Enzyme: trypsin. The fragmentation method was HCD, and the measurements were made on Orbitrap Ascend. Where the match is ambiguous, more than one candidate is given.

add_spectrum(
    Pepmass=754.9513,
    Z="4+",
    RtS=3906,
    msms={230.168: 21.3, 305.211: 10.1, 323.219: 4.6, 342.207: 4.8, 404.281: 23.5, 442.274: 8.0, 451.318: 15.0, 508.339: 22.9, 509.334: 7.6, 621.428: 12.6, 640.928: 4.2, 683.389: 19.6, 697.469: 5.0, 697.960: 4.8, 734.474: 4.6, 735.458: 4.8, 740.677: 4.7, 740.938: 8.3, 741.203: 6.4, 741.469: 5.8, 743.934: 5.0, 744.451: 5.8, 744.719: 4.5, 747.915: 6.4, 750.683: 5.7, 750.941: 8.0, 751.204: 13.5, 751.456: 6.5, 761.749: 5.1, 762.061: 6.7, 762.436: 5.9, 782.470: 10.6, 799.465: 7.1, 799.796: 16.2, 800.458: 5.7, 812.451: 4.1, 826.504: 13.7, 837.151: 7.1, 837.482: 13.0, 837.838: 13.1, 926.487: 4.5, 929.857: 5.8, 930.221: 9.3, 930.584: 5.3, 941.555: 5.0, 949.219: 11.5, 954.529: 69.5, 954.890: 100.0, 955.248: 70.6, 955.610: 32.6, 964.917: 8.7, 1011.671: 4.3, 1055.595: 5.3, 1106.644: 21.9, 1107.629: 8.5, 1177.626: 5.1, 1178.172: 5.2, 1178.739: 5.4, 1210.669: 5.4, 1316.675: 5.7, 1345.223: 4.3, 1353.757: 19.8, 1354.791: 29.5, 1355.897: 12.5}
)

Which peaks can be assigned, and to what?
- y2, 508.34
- b9(2+), 683.39
- b15(3+) iso1, 799.80
- y1, 451.32
- y9(2+), 826.50
- b16(3+) iso1, 837.48
- y3, 621.43
- intact tag, 305.21
- b1, 442.27
- b16(3+), 837.15
- b15(3+), 799.47
- b10(2+), 747.92
- precursor-NH3(4+), 750.68
- y7(2+), 697.47
- b3(2+), 342.21
- y6(2+), 640.93
- b11(2+), 812.45

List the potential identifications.
[+304.2071]-HLQLAIRNDEELNK[+304.2071]LLGK[+304.2071]
Reliability: 0.99

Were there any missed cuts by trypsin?
Missed cleavage count: 2; located after R7 and K14.